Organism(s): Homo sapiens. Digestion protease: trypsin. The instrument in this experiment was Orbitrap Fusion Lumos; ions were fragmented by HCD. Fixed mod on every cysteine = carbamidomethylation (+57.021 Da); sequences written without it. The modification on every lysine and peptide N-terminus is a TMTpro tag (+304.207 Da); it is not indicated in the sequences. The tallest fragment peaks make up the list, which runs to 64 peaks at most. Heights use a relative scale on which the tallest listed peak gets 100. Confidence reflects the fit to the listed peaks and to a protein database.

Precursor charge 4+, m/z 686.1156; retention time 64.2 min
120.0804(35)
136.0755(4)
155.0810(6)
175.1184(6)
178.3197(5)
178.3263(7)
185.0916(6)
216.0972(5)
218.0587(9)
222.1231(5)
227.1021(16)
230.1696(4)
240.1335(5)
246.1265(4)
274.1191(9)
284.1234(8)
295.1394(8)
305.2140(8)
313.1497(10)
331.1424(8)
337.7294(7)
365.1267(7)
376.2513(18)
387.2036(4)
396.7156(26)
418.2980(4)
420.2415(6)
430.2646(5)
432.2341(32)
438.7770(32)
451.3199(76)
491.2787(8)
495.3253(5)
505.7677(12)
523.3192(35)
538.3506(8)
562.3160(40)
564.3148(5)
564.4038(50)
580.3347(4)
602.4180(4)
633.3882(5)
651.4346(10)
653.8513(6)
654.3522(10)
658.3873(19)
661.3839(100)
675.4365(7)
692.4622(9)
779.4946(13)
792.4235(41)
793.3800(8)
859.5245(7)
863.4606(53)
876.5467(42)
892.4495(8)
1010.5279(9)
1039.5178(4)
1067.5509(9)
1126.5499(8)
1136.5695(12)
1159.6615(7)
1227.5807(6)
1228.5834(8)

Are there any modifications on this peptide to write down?
No modification to report.

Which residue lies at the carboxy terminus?
Lysine, written K.

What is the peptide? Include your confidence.
1. DAAVMAFGCILEGPEPSQLK, 99%

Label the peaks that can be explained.
ion	m/z
Imm-F	120.08
int GP	155.08
int PS	185.09
int SQ	216.10
int GC	218.06
int PE	227.10
int EGP	284.12
int PSQ-H2O	295.14
cleaved tag	305.21
int PSQ	313.15
int GCI	331.14
int FGC	365.13
int CIL	387.20
b_1	420.24
y_5-NH3 2+	430.26
y_5 2+	438.78
y_1	451.32
b_2	491.28
b_3	562.32
y_2	564.40
y_8 2+	580.33
a_4	633.39
b_4	661.38
y_3-NH3	675.44
y_3	692.46
y_4	779.49
b_5	792.42
y_5-NH3	859.52
b_6	863.46
y_5	876.55
b_7	1010.53
b_8	1067.55
y_8	1159.66
b_9	1227.58
b_9 13C	1228.58

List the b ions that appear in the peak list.
b1, b2, b3, b4, b5, b6, b7, b8 and b9.

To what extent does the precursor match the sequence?
Theory gives m/z 686.1179; the error is then -3.4 ppm.